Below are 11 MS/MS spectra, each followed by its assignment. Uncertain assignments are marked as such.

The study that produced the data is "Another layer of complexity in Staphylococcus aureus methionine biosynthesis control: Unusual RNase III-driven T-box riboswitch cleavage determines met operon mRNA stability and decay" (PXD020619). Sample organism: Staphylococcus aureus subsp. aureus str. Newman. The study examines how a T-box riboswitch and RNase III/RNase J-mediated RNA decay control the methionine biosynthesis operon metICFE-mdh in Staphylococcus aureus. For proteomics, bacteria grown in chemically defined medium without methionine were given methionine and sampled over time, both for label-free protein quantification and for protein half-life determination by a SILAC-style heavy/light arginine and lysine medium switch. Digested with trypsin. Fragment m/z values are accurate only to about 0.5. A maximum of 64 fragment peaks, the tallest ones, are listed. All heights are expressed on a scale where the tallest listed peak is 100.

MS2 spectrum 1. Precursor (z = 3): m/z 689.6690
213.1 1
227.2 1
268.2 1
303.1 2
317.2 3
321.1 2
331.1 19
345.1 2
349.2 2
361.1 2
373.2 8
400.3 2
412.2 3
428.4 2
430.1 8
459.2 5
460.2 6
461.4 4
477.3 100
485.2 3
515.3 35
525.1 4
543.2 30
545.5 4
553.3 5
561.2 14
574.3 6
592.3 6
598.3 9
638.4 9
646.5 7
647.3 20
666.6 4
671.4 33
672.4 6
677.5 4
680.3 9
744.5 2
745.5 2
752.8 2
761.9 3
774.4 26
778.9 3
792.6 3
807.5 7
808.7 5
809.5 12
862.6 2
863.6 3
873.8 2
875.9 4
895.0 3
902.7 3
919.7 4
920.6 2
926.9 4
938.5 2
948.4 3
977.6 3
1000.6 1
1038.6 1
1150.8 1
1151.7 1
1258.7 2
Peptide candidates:
- (+26.02)-SFREEVPEEEYTIDIGK: 0.85
Bond coverage: 8 of 16
Fragment assignments: 317.2 -> y3; 400.3 -> b3-NH3; 545.5 -> y5; 638.4 -> y11-H2O^2+; 646.5 -> y6; 647.3 -> y11^2+ or a5; 774.4 -> b6; 809.5 -> y7; 875.9 -> b14^2+; 938.5 -> y8; 977.6 -> y16^2+; 1000.6 -> b8; 1258.7 -> b10

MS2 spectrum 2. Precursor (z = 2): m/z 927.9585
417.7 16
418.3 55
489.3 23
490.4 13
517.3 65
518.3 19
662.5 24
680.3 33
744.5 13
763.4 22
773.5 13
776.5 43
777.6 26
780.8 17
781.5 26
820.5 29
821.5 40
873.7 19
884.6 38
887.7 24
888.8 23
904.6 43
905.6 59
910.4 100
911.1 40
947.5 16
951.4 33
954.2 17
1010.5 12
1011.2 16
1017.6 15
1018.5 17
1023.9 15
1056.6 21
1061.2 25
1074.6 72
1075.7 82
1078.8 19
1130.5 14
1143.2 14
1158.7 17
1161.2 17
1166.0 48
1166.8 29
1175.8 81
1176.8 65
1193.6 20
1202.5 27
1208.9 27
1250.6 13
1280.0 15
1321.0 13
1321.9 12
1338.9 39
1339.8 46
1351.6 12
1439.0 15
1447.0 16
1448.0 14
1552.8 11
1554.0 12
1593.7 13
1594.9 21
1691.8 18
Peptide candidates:
- (+26.02)-LYDVYTGIQNGTLEDK: 0.85
Bond coverage: 12 of 15 | Protein: Probable branched-chain-amino-acid aminotransferase (ilvE, P63512)
Fragment assignments: 418.3 -> b3; 489.3 -> a4; 517.3 -> b4; 518.3 -> b4 isotope; 662.5 -> y6; 680.3 -> b5; 763.4 -> b6-H2O; 776.5 -> y7; 777.6 -> y7 isotope; 781.5 -> b6; 820.5 -> b7-H2O; 904.6 -> y8; 951.4 -> b8; 1017.6 -> y9; 1056.6 -> y10-H2O; 1074.6 -> y10; 1158.7 -> y11-NH3; 1175.8 -> y11; 1176.8 -> y11 isotope; 1193.6 -> b10; 1250.6 -> b11; 1338.9 -> y12; 1351.6 -> b12; 1552.8 -> y14; 1554.0 -> y14 isotope; 1593.7 -> b14; 1691.8 -> b15-NH3

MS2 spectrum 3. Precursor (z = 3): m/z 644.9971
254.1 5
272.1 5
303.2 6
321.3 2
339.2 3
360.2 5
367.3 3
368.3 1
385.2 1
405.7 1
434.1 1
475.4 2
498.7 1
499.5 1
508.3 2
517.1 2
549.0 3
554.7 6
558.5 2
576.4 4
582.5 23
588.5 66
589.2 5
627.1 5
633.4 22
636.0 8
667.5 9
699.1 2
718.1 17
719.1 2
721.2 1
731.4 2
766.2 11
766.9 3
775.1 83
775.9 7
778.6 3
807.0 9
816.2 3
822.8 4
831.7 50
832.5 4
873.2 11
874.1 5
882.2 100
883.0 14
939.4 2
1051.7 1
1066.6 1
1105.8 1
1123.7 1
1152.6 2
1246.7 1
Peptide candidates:
- GITINTSHIEYQTDK(+57.02)R: 0.25
- GITINTSH(+57.02)IEYQTDKR: 0.25
- GITINTSHIEYQTD(+57.02)KR: 0.20
Fragment assignments, assuming the first: 254.1 -> b3-H2O; 272.1 -> b3; 360.2 -> y2; 367.3 -> b4-H2O; 554.7 -> y13^3+; 576.4 -> y4; 582.5 -> y14-H2O^3+ or b6-H2O; 588.5 -> y14^3+; 667.5 -> y10^2+; 718.1 -> y11^2+; 766.2 -> y12-H2O^2+; 775.1 -> y12^2+; 778.6 -> b14-H2O^2+; 831.7 -> y13^2+; 873.2 -> y14-H2O^2+ or y14-NH3^2+; 882.2 -> y14^2+

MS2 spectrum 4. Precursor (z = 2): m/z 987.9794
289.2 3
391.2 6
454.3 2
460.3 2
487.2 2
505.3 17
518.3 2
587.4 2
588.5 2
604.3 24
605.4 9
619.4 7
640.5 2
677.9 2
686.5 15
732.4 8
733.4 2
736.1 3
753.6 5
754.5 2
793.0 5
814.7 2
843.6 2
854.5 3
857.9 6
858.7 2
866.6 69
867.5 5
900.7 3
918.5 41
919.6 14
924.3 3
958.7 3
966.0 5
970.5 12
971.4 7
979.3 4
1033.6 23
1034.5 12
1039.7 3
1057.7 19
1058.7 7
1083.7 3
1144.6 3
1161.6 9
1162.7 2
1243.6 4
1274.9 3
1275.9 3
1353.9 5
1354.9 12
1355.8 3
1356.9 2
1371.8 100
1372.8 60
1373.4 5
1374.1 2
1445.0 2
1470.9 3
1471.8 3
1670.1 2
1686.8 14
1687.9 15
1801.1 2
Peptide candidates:
- (+57.02)-ADFNVPLKDGEITNDNR: 0.70
Fragment assignments: 289.2 -> y2; 391.2 -> b3; 487.2 -> b4-H2O; 505.3 -> b4; 518.3 -> y4; 587.4 -> b5-NH3; 604.3 -> b5; 605.4 -> b5 isotope; 619.4 -> y5; 686.5 -> y12^2+; 732.4 -> y6; 733.4 -> y6 isotope; 736.1 -> y13^2+; 793.0 -> y14^2+; 866.6 -> y15^2+; 918.5 -> y8; 919.6 -> y8 isotope; 979.3 -> precursor-H2O^2+; 1033.6 -> y9; 1034.5 -> y9 isotope; 1039.7 -> b9-H2O; 1057.7 -> b9; 1058.7 -> b9 isotope; 1144.6 -> y10-NH3; 1161.6 -> y10; 1162.7 -> y10 isotope; 1243.6 -> b11; 1371.8 -> y12; 1372.8 -> y12 isotope; 1470.9 -> y13; 1471.8 -> y13 isotope; 1686.8 -> b15; 1687.9 -> b15 isotope

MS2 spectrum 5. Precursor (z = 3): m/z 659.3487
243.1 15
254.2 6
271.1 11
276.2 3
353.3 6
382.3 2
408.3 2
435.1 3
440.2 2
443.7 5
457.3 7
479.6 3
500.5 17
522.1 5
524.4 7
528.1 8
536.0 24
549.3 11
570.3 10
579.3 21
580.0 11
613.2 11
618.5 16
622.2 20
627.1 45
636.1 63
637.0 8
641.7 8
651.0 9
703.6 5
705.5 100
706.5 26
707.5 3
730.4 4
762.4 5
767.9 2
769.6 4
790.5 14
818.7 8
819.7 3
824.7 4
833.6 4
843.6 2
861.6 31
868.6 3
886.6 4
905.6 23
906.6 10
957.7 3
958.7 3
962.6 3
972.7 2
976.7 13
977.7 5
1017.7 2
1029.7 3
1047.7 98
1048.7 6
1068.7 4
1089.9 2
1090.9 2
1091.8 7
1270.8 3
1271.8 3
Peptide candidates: no peptide assigned

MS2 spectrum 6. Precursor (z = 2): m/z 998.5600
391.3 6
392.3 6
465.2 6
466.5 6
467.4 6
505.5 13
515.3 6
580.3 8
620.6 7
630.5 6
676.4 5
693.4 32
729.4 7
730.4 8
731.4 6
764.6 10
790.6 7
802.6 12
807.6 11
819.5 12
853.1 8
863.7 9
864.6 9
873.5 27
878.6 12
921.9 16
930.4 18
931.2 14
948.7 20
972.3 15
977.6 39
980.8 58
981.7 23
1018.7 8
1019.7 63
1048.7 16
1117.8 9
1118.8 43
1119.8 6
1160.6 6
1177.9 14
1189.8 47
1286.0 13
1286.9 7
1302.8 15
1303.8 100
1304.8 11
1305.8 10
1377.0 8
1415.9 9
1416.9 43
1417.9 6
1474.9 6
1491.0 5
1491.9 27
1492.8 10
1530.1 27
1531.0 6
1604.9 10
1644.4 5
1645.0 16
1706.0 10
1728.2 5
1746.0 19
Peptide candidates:
- NK(+8.01)TDLINAVAEQADLTK(+8.01)K(+8.01): 0.98
Bond coverage: 15 of 17 | Protein: DNA-binding protein HU (hup, Q99U17)
Fragment assignments: 467.4 -> b4; 505.5 -> y4; 580.3 -> b5; 620.6 -> y5; 676.4 -> b6-NH3; 693.4 -> b6; 790.6 -> b7-NH3; 802.6 -> y7-NH3; 807.6 -> b7; 819.5 -> y7; 864.6 -> y16-H2O^2+; 873.5 -> y16^2+; 878.6 -> b8; 921.9 -> b17^2+; 948.7 -> y8; 977.6 -> b9; 1019.7 -> y9; 1048.7 -> b10; 1118.8 -> y10; 1119.8 -> y10 isotope; 1177.9 -> b11; 1189.8 -> y11; 1303.8 -> y12; 1304.8 -> y12 isotope; 1377.0 -> b13; 1416.9 -> y13; 1417.9 -> y13 isotope; 1474.9 -> b14-NH3; 1491.9 -> b14; 1492.8 -> b14 isotope; 1530.1 -> y14; 1531.0 -> y14 isotope; 1604.9 -> b15; 1645.0 -> y15; 1706.0 -> b16; 1728.2 -> y16-H2O; 1746.0 -> y16

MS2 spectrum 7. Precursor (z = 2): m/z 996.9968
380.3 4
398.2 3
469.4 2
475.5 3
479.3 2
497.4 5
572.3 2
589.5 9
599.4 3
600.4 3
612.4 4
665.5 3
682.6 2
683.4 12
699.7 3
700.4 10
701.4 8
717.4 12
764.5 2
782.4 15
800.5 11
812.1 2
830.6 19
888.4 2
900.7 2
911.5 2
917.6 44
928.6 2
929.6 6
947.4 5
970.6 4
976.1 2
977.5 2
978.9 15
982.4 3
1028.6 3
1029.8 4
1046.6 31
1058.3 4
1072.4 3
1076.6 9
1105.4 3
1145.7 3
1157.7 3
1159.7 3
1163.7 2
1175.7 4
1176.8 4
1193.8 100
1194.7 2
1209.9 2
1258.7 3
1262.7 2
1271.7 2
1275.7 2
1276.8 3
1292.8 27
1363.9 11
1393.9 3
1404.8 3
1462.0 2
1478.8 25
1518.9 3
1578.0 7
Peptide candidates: unknown

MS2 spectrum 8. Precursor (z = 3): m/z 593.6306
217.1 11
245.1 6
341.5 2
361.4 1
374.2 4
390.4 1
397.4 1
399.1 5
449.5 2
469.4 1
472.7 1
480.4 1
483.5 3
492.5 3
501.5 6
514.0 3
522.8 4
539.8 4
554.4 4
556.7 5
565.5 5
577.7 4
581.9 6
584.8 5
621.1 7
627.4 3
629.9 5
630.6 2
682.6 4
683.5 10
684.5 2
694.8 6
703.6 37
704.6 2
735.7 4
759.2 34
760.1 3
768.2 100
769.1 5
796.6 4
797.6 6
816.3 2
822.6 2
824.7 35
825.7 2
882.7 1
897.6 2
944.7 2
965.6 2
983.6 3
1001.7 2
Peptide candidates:
- MLEFEQGFN(+0.98)HLATLK: 0.90
Bond coverage: 9 of 14
Fragment assignments: 217.1 -> a2 or y4^2+; 245.1 -> b2; 374.2 -> b3; 501.5 -> y9^2+; 565.5 -> y10^2+; 629.9 -> y11^2+; 682.6 -> y6; 703.6 -> y12^2+; 759.2 -> y13-H2O^2+; 768.2 -> y13^2+; 797.6 -> y7; 824.7 -> y14^2+; 944.7 -> y8; 983.6 -> y9-H2O; 1001.7 -> y9

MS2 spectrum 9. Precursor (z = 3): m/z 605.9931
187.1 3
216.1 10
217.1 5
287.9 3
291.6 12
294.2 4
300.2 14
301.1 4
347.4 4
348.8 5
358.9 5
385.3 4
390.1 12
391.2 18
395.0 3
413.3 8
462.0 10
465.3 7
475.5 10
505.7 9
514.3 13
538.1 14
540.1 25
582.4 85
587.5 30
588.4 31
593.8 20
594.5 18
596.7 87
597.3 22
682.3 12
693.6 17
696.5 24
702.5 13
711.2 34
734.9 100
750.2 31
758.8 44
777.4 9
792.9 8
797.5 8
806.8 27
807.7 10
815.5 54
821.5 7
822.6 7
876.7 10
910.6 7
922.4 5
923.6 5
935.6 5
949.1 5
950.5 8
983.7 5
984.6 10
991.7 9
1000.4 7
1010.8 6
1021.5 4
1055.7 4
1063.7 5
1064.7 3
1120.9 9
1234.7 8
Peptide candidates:
- ADILK(+8.01)LDVDENPSTAAK(+8.01): 0.99
Bond coverage: 8 of 16
Fragment assignments: 187.1 -> b2; 291.6 -> y6^2+; 300.2 -> b3; 348.8 -> y7^2+; 385.3 -> a4; 462.0 -> y9-H2O^2+; 582.4 -> y6; 693.6 -> y13-H2O^2+; 696.5 -> y7; 702.5 -> y13^2+; 750.2 -> y14-H2O^2+; 758.8 -> y14^2+; 777.4 -> b7; 815.5 -> y15^2+; 822.6 -> b16-H2O^2+; 876.7 -> b8; 923.6 -> y9-NH3; 991.7 -> b9; 1021.5 -> y10-H2O; 1120.9 -> b10; 1234.7 -> b11

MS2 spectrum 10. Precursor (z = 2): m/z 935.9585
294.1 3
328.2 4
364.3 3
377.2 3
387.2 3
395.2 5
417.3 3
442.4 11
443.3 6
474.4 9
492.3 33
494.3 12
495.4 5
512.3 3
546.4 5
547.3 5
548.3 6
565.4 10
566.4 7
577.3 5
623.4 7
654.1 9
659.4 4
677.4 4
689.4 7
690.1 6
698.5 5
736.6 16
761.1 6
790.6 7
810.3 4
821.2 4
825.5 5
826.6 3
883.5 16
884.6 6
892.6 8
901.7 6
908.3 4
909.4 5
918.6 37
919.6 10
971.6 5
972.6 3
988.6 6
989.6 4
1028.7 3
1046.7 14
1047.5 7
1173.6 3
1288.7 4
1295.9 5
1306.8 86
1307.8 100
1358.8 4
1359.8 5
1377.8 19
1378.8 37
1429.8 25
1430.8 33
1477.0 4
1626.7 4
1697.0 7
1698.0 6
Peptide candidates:
- (+57.02)-SSYVAPYYGQNAAPVAR: 0.65
Fragment assignments: 377.2 -> b3-H2O; 395.2 -> b3; 442.4 -> y4; 494.3 -> b4; 547.3 -> b5-H2O; 565.4 -> b5; 654.1 -> y12^2+; 689.4 -> y13^2+; 698.5 -> y7; 825.5 -> b7; 883.5 -> y9; 884.6 -> y9 isotope; 988.6 -> b8; 989.6 -> b8 isotope; 1028.7 -> y10-H2O; 1046.7 -> y10; 1173.6 -> b10; 1288.7 -> y12-H2O; 1306.8 -> y12; 1358.8 -> b12; 1359.8 -> y13-H2O; 1377.8 -> y13; 1429.8 -> b13; 1477.0 -> y14; 1697.0 -> b16; 1698.0 -> b16 isotope

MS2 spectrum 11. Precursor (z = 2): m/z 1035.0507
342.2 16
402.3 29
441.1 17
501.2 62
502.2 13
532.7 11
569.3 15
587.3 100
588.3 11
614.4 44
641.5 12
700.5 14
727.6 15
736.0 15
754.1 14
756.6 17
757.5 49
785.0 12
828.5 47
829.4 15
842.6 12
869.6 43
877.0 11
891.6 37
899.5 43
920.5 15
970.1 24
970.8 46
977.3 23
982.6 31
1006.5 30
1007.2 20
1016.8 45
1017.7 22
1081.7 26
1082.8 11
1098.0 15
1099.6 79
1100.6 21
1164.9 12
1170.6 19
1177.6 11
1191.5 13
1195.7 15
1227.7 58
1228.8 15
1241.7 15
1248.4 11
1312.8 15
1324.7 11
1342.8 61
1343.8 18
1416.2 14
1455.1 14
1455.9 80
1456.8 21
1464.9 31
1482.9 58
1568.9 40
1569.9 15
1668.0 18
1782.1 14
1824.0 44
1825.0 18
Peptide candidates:
- (+57.02)-MVNVILDKEAAAGLPEDVK: 0.75
Fragment assignments: 402.3 -> b3; 501.2 -> b4; 502.2 -> b4 isotope; 569.3 -> y5-H2O; 587.3 -> y5; 588.3 -> y5 isotope; 614.4 -> b5; 700.5 -> y6; 727.6 -> b6; 757.5 -> y7; 785.0 -> y15^2+; 828.5 -> y8; 829.4 -> y8 isotope; 842.6 -> b7; 891.6 -> y17^2+; 899.5 -> y9; 970.8 -> y10 or b8; 1081.7 -> b9-H2O or y11-H2O; 1099.6 -> y11; 1100.6 -> y11 isotope; 1170.6 -> b10; 1227.7 -> y12; 1228.8 -> y12 isotope; 1241.7 -> b11; 1312.8 -> b12; 1324.7 -> y13-H2O; 1342.8 -> y13; 1343.8 -> y13 isotope; 1455.9 -> y14; 1456.8 -> y14 isotope; 1464.9 -> b14-H2O; 1482.9 -> b14; 1568.9 -> y15; 1569.9 -> y15 isotope; 1668.0 -> y16; 1782.1 -> y17; 1824.0 -> b17; 1825.0 -> b17 isotope